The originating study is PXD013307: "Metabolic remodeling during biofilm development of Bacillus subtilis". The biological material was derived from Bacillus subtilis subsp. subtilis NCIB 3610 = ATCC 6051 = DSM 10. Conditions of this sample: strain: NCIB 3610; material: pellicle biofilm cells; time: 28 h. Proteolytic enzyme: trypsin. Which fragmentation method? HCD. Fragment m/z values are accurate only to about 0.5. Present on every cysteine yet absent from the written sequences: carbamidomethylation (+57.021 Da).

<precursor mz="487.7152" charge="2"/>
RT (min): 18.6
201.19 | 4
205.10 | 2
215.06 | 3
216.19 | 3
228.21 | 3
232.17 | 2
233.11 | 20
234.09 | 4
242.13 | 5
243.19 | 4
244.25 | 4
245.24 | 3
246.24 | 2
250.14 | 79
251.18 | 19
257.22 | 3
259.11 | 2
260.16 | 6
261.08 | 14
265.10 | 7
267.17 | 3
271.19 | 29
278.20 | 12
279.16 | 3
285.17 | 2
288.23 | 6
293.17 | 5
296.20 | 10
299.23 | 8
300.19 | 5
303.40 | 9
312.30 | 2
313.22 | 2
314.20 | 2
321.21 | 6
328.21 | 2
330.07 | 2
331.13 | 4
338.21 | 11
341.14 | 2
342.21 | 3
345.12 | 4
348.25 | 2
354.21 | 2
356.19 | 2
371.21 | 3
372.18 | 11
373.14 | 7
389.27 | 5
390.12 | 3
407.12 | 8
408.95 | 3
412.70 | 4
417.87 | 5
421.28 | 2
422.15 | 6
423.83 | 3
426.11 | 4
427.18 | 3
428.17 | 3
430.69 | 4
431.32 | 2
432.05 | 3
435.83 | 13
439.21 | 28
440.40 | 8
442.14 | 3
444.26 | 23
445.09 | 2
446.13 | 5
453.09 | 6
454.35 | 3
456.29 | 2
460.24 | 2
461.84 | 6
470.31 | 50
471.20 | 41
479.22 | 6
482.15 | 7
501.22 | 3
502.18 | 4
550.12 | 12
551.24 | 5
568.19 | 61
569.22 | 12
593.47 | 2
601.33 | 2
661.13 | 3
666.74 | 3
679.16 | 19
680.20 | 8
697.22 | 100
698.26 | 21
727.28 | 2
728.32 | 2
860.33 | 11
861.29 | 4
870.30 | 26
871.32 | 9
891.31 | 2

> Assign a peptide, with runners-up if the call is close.
NYEETYR
Estimated probability: 0.99

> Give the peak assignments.
250.14 = a2, 260.16 = b2-H2O, 261.08 = b2-NH3, 278.20 = b2, 338.21 = y2, 407.12 = b3, 439.21 = y3, 440.40 = y3 iso1, 568.19 = y4, 569.22 = y4 iso1, 697.22 = y5, 698.26 = y5 iso1, 860.33 = y6, 861.29 = y6 iso1

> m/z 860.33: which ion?
The annotation at m/z 860.33 is y6, which stands for the last 6 residues (YEETYR), charge 1+.

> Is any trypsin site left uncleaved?
No site was missed.